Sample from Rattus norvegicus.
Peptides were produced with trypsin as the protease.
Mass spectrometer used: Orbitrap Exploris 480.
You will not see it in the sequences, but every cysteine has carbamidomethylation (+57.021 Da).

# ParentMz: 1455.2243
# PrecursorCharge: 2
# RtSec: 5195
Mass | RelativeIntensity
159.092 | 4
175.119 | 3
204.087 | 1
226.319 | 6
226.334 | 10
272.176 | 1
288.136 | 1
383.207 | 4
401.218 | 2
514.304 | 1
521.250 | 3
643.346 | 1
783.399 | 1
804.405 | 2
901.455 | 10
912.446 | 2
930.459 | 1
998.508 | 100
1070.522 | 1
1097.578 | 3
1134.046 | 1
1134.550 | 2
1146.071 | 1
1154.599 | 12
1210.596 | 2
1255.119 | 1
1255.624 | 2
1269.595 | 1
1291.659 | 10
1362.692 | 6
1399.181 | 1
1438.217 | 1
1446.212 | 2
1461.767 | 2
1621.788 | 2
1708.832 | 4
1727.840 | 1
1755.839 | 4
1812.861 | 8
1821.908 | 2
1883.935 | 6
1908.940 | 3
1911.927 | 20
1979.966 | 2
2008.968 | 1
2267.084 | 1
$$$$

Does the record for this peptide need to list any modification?
No modification to report.

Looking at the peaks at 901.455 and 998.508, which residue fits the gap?
That is a gap of 97.053, so it matches proline (P) (residue mass 97.053).

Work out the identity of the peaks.
159.092 is imm. W; 175.119 is y1; 288.136 is TW internal; 383.207 is b3-H2O; 401.218 is b3; 514.304 is b4; 521.250 is y4; 643.346 is b5; 783.399 is b7-H2O; 804.405 is y7; 901.455 is y8; 912.446 is b8-H2O; 930.459 is b8; 998.508 is y9; 1070.522 is b10-H2O; 1097.578 is y10; 1134.046 is y22 2+; 1134.550 is y22 2+ iso1; 1154.599 is y11; 1255.119 is y24 2+; 1255.624 is y24 2+ iso1; 1291.659 is y12; 1362.692 is y13; 1446.212 is precursor-H2O 2+; 1461.767 is y14; 1621.788 is y15; 1708.832 is y16; 1727.840 is a16; 1755.839 is b16; 1812.861 is b17; 1821.908 is y17; 1883.935 is a18; 1908.940 is y18; 1911.927 is b18; 1979.966 is y19; 2008.968 is b19; 2267.084 is y22

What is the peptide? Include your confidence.
1) ITWLEGTEASLSCVAHGVPPPSVSCVR - 0.99

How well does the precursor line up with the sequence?
Taking 1455.2179 as the calculated m/z, the error equals +4.4 ppm.

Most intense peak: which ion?
The annotation at m/z 998.508 is y9, which stands for the last 9 residues (PPPSVSCVR), charge 1+.

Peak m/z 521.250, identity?
The peak at m/z 521.250 comes from y4, that is, the last 4 residues (SCVR), charge 1+.

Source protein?
Intercellular adhesion molecule 5 (Icam5, D4A435), residues 502 to 528.